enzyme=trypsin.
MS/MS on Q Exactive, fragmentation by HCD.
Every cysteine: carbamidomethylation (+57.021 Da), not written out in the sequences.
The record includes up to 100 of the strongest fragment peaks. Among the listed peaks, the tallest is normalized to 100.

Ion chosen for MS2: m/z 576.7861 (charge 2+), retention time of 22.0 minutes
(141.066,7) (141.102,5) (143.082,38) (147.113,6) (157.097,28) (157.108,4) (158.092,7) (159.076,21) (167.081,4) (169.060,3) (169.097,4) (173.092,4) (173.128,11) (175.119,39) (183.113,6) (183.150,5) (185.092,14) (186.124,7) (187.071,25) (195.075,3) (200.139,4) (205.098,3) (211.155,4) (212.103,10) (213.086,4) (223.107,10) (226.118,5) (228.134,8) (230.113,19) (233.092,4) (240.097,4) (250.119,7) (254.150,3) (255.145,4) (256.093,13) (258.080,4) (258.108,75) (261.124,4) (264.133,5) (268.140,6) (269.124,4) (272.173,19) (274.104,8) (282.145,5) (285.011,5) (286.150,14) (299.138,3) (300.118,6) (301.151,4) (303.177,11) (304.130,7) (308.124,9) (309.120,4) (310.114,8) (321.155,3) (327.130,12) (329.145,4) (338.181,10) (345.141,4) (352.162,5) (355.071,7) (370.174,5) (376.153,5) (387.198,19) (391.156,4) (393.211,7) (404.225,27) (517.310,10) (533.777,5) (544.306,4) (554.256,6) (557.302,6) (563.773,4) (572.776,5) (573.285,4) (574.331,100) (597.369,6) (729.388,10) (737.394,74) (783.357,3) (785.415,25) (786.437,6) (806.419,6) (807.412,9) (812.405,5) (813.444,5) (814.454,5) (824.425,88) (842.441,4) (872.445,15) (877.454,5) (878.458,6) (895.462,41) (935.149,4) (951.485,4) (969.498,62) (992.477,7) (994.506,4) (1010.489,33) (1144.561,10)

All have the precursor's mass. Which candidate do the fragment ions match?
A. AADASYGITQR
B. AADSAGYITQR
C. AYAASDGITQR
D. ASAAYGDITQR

It's A: AADASYGITQR.

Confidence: 0.99
Fragment annotation: internal AS-H2O (141.066), b2 (143.082), y1-H2O (157.108), y1-NH3 (158.092), internal AS (159.076), y1 (175.119), internal AD (187.071), a3 (230.113), b3-H2O (240.097), internal DAS-H2O (256.093), b3 (258.108), internal DAS (274.104), y2-NH3 (286.150), a4 (301.151), y2 (303.177), internal SYG (308.124), b4 (329.145), internal ADAS (345.141), y3-NH3 (387.198), y3 (404.225), y4 (517.310), y5-NH3 (557.302), y5 (574.331), y6 (737.394), y7-H2O (806.419), y7 (824.425), y8-H2O (877.454), y8 (895.462), y9-H2O (992.477), y9 (1010.489)